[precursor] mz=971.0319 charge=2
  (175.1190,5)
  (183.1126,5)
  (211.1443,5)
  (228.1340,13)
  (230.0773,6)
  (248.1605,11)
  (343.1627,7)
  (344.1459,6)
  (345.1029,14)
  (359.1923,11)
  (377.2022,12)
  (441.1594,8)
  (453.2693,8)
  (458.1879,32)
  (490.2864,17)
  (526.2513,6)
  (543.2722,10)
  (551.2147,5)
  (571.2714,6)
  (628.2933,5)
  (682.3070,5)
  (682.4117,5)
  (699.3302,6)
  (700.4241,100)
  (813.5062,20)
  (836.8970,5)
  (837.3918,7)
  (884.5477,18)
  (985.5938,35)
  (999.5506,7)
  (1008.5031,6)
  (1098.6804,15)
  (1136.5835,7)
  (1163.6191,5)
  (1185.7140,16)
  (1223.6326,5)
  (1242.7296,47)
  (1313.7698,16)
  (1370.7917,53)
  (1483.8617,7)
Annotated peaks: 211.1443: int. LP, 228.1340: b2, 230.0773: int. ND, 248.1605: y2, 343.1627: b3, 344.1459: int. DDL, 345.1029: int. NDD, 359.1923: y3-H2O, 377.2022: y3, 441.1594: b4-NH3, 453.2693: int. PIIE, 458.1879: b4, 490.2864: y4, 571.2714: b5, 628.2933: b6, 682.3070: b7-NH3, 682.4117: y6-H2O, 699.3302: b7, 700.4241: y6, 813.5062: y7, 884.5477: y8, 985.5938: y9, 1098.6804: y10, 1185.7140: y11, 1223.6326: b13-H2O, 1242.7296: y12, 1313.7698: y13, 1370.7917: y14, 1483.8617: y15
Putative IDs:
* LNDDLGAGSLTALPIIETK (0.99)
Modifications: none | Chemical formula: C85H145N21O30 | Theoretical neutral mass: 1940.0466 Da | Share of listed intensity explained: 88% | Bond coverage: 15 of 18 | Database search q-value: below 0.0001 | Protein match: ATP synthase subunit alpha (atpA, O66907) | Organism: Aquifex aeolicus

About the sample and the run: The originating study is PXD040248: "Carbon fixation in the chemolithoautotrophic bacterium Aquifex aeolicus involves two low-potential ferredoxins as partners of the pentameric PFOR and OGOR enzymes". Derived from Aquifex aeolicus. Experimental condition: strain: VF5; material: cells; medium: SME mineral medium with thiosulfate under H2/CO2; time: late exponential phase; extract: total protein extract (5% SDS), S-Trap digestion. Digestion protease: trypsin. Instrument and fragmentation method: Q Exactive, HCD.